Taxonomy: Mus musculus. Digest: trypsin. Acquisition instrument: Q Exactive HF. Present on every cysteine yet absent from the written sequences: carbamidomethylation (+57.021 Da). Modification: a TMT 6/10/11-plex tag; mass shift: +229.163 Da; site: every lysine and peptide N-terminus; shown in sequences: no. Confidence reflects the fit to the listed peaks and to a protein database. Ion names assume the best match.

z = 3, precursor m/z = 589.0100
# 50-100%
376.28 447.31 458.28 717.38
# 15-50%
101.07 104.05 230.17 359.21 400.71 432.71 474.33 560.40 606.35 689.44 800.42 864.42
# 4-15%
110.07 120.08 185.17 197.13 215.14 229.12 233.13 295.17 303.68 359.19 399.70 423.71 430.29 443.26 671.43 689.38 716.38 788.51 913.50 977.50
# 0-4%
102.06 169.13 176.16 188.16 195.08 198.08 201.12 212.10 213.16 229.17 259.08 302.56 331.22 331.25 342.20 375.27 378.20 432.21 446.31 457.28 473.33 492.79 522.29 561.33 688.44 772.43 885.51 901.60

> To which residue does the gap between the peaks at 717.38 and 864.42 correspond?
That is a gap of 147.04, so it matches methionine (M) with oxidation (residue mass 147.04).

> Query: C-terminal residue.
Lysine (K)

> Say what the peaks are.
ion	m/z
y1 +K	376.28
y2 +A	447.31
y3 +L	560.40
y4 +E	689.44
y5 +V	788.51
y6 +L	901.60
b1 +E	359.21
b2 +V	458.28
b4 +MQ	717.38
b5 +M[+15.9949]	864.42
b6 +L	977.50
y4-H2O	671.43
b5-CH4SO	800.42
b6-CH4SO	913.50
a1	331.22
a2	430.29
a3	561.33
a4	689.38
internal LV-CO	185.17
internal VE-CO	201.12
internal LV	213.16
internal VE	229.12
internal LVE	342.20
imm Q	101.07
imm E	102.06
imm M	104.05
tag ion	230.17

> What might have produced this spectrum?
EVMQM[+15.9949]LVELAK - high, 99%

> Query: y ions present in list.
y1, y2, y3, y4, y5 and y6.